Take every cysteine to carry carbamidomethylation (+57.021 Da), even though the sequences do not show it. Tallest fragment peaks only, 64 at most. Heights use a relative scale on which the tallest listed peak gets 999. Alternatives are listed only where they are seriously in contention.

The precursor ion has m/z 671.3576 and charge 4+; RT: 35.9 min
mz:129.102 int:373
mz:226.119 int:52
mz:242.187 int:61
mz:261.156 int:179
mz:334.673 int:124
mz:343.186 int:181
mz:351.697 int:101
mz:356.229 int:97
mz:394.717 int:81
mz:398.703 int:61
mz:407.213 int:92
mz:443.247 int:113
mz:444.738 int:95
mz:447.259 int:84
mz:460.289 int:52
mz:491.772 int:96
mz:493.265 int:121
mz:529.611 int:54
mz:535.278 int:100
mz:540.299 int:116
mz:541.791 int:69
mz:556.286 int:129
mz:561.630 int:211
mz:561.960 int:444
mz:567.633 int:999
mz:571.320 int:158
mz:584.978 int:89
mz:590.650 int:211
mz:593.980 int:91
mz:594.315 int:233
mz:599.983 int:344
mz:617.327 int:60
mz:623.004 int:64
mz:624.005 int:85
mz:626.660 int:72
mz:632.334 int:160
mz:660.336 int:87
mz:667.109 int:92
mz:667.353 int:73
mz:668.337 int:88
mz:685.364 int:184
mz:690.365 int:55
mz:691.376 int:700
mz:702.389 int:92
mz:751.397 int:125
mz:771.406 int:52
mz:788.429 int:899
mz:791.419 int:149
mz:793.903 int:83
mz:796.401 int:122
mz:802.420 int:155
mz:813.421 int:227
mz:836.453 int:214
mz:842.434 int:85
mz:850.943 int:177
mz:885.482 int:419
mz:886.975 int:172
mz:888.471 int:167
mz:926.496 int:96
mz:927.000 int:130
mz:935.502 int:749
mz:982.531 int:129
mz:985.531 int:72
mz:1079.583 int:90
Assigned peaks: 567.63 (b15+++), 788.43 (y7), 935.50 (y17++), 691.38 (y6), 885.48 (y8), 129.10 (y1-H2O), 599.98 (b16+++), 813.42 (b7), 836.45 (y15++), 685.36 (b6), 343.19 (b6++), 261.16 (y2), 850.94 (b15++), 886.98 (y16++), 632.33 (b17+++), 571.32 (b5), 802.42 (b14++), 927.00 (y17-NH3++), 982.53 (y9), 751.40 (y13++), 334.67 (b6-NH3++), 796.40 (b7-NH3), 540.30 (y10++), 443.25 (y8++), 535.28 (b14+++), 356.23 (b3), 926.50 (y17-H2O++), 491.77 (y9++), 667.11 (precursor-NH3++++), 407.21 (b7++), 1079.58 (y10), 668.34 (b6-NH3), 842.43 (b15-NH3++), 624.01 (y17+++), 447.26 (y4), 793.90 (b14-NH3++), 394.72 (y7++), 667.35 (b6-H2O), 398.70 (b7-NH3++), 242.19 (b2), 771.41 (y7-NH3), 226.12 (int. QP)
Candidate sequences:
#1 KINSQNQPTGIHREPPPPPFSVNK (0.99)
Chemical formula: C119H188N36O35; Calculated mass: 2681.4038 Da; Mass error: -0.9 ppm; Bonds covered: 15 of 23; Taxon: Homo sapiens; Observed mass: 2681.401 Da; Order not fixed by the main ion series: K1-I2, S4-Q5, G10-I11, H12-E14, P19-F20, S21-V22, N23-K24

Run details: The sample originates from Homo sapiens. Digestion protease: trypsin. Note that fragmentation was by HCD.